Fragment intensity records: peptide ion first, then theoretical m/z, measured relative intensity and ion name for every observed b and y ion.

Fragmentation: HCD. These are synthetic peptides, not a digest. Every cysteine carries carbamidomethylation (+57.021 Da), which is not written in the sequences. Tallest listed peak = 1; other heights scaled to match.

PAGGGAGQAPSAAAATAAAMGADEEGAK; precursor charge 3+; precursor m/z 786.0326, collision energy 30
147.11|0.102 "y1";169.10|0.100 "b2";226.12|0.355 "b3";
275.17|0.107 "y3";533.26|0.357 "y5";596.28|0.247 "b8";
667.32|0.397 "b9";719.32|0.111 "y7";776.34|1.000 "y8";
851.40|0.081 "b11";907.38|0.505 "y9";922.44|0.243 "b12";
978.42|0.468 "y10";993.47|0.355 "b13";1049.46|0.415 "y11";
1120.49|0.107 "y12"

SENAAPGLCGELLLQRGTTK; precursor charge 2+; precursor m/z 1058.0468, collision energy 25
217.08|0.018 "b2";248.16|0.024 "y2";331.12|0.054 "b3";
402.16|0.151 "b4";406.23|0.036 "y4";473.20|0.185 "b5";
562.33|0.041 "y5";690.39|0.061 "y6";740.36|0.033 "b8";
803.47|0.060 "y7";821.95|1.000 "y15 2+";857.47|0.177 "y16 2+";
892.99|0.051 "y17 2+";900.39|0.025 "b9";916.56|0.045 "y8";
950.01|0.150 "y18 2+";984.99|0.047 "b19 2+";1029.64|0.038 "y9";
1199.54|0.023 "b12";1215.71|0.092 "y11";1375.74|0.090 "y12";
1425.70|0.032 "b14";1545.84|0.038 "y14";1642.89|0.484 "y15";
1709.86|0.027 "b16";1713.93|0.033 "y16"

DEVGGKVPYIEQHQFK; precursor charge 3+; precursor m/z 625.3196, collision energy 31
147.11|0.054 "y1";245.08|1.000 "b2";280.15|0.012 "y4 2+";
294.18|0.065 "y2";344.15|0.057 "b3";344.18|0.009 "y5 2+";
391.71|0.041 "b8 2+";401.17|0.012 "b4";408.70|0.028 "y6 2+";
422.24|0.054 "y3";458.19|0.012 "b5";465.25|0.052 "y7 2+";
529.78|0.004 "b10 2+";546.78|0.013 "y8 2+";559.30|0.143 "y4";
586.28|0.047 "b6";594.30|0.005 "b11 2+";595.30|0.183 "y9 2+";
644.84|0.076 "y10 2+";685.35|0.164 "b7";687.36|0.134 "y5";
726.86|0.013 "b13 2+";737.40|0.037 "y12 2+";765.91|0.287 "y13 2+";
782.40|0.020 "b8";790.89|0.022 "b14 2+";815.44|0.169 "y14 2+";
816.40|0.291 "y6";864.42|0.006 "b15 2+";929.48|0.133 "y7";
945.47|0.122 "b9";1058.55|0.018 "b10";1092.55|0.045 "y8";
1187.59|0.013 "b11";1189.60|0.605 "y9";1288.67|0.042 "y10";
1315.65|0.004 "b12"

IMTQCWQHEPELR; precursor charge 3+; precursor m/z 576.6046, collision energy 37
175.12|0.553 "y1";245.13|0.176 "b2";288.20|0.679 "y2";
514.30|1.000 "y4";627.79|0.246 "y9 2+";643.34|0.313 "y5";
780.40|0.446 "y6";908.46|0.242 "y7";1094.54|0.272 "y8";
1254.57|0.234 "y9"